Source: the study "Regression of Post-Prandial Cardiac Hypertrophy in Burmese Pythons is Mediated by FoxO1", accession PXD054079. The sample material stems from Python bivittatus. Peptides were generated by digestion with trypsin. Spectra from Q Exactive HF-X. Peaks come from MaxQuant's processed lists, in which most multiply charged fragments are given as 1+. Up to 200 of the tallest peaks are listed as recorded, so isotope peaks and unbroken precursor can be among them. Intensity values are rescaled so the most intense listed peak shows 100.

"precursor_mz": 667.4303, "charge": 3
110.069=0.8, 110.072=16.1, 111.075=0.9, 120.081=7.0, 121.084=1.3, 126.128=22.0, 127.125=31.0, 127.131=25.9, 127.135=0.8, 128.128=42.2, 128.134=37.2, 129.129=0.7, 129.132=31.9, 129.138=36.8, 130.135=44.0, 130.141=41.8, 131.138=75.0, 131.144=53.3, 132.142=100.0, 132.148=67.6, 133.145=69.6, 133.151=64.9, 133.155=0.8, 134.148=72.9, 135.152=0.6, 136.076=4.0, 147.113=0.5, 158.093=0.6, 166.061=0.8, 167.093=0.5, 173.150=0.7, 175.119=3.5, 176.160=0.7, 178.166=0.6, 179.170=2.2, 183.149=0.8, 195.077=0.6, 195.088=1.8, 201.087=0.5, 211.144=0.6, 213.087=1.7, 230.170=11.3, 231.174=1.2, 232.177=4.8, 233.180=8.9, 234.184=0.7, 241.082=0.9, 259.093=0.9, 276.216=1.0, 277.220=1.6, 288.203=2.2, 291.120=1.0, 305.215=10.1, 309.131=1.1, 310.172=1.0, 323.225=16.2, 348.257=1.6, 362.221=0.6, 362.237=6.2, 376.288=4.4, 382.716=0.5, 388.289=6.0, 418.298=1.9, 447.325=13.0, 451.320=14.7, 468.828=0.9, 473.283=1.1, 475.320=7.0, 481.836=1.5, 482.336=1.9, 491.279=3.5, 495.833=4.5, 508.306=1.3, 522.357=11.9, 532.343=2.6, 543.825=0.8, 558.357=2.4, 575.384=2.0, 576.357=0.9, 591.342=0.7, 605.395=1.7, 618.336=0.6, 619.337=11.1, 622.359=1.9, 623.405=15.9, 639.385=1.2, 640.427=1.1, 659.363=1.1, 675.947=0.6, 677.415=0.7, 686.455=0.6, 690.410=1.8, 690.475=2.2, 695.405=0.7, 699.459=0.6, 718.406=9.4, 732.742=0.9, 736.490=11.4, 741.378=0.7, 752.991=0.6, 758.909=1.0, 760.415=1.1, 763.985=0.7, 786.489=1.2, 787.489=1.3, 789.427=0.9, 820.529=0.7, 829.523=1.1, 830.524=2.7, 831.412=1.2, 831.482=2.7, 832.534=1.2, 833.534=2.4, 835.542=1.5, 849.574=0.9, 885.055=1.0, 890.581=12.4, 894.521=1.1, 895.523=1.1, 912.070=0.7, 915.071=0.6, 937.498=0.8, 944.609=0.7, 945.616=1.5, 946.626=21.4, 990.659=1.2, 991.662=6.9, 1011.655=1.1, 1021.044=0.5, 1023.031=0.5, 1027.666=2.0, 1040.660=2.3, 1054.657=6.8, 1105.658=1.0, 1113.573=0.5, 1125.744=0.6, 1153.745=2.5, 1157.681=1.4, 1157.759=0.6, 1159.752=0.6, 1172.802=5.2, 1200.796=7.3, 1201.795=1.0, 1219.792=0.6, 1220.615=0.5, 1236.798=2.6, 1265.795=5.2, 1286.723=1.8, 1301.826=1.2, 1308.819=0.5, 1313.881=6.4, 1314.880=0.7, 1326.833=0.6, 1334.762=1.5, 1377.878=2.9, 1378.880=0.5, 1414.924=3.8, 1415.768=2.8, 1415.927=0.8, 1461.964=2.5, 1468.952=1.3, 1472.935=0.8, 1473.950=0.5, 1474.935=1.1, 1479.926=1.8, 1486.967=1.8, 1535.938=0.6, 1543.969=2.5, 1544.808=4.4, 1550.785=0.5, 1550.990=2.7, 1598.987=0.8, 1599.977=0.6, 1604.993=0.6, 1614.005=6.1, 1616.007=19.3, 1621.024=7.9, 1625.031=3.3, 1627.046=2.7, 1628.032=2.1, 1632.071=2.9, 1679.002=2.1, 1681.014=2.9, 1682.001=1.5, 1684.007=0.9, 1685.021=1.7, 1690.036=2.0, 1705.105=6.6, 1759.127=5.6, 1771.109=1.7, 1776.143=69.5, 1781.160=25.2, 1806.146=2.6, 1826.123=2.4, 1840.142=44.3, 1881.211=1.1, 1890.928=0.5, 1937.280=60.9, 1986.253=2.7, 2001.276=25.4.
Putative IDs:
* [+304.2071]-GIM[+15.9949]K[+304.2071]PILTAK[+304.2071] - 99%
Share of listed intensity explained: 63%; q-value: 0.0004; Organism: Python bivittatus; Residues the ladder does not order: none
Interpreted peaks:
451.320 → y1
522.357 → y2
623.405 → y3
736.490 → y4
849.574 → y5
946.626 → y6
362.237 → b1
475.320 → b2
622.359 → b3
1054.657 → b4
576.357 → b5^2
1377.878 → b7
605.395 → y3-H2O
1461.964 → y8-CH4SO
1621.024 → y9-H2O
558.357 → b3-CH4SO
990.659 → b4-CH4SO
1200.796 → b6-CH4SO
1313.881 → b7-CH4SO
1414.924 → b8-CH4SO
447.325 → a2
305.215 → whole tag
126.128 → tag reporter
127.125 → tag reporter
127.131 → tag reporter
127.135 → tag reporter
128.128 → tag reporter
128.134 → tag reporter
129.129 → tag reporter
129.132 → tag reporter
129.138 → tag reporter
130.135 → tag reporter
130.141 → tag reporter
131.138 → tag reporter
131.144 → tag reporter
132.142 → tag reporter
132.148 → tag reporter
133.145 → tag reporter
133.151 → tag reporter
133.155 → tag reporter
134.148 → tag reporter
135.152 → tag reporter
1201.795 → b6-CH4SO+i
1314.880 → b7-CH4SO+i
1378.880 → b7+i
1415.927 → b8-CH4SO+i